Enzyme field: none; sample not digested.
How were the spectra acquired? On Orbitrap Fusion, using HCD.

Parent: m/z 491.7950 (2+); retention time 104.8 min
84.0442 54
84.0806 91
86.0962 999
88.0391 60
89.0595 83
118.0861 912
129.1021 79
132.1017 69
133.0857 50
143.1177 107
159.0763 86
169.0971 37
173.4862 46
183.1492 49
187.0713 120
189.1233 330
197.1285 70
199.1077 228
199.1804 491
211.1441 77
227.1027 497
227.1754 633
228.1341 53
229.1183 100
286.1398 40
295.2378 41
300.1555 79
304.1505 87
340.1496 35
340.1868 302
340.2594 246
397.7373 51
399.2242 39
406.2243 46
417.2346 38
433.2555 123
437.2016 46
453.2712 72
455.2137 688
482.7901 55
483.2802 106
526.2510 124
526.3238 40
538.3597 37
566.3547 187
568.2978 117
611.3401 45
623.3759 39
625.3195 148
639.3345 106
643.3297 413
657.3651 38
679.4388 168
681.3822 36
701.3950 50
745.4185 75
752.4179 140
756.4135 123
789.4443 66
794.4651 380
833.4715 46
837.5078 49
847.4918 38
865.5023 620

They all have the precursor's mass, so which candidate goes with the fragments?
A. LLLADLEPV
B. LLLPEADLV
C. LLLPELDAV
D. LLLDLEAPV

Choice C, LLLPELDAV. Looking at matched b and y ions, we get 7 for A, 9 for B, 12 for C and 6 for D.

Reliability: 0.99
Matched peaks:
immonium E-H2O 84.0442
immonium L/I 86.0962
immonium D 88.0391
y1 118.0861
internal-DA-CO 159.0763
internal-LP-CO 183.1492
internal-DA 187.0713
y2 189.1233
internal-PE-CO 199.1077
a2 199.1804
internal-LP 211.1441
internal-PE 227.1027
b2 227.1754
internal-LD 229.1183
y3-H2O 286.1398
internal-LDA 300.1555
y3 304.1505
internal-LPE 340.1868
b3 340.2594
y4-H2O 399.2242
y4 417.2346
internal-LLPE 453.2712
internal-PELD 455.2137
precursor-H2O^2 482.7901
precursor-NH3^2 483.2802
internal-PELDA 526.2510
a5 538.3597
b5 566.3547
y6-H2O 625.3195
y6 643.3297
b6 679.4388
y7 756.4135
b7 794.4651
a8 837.5078
b8-H2O 847.4918
b8 865.5023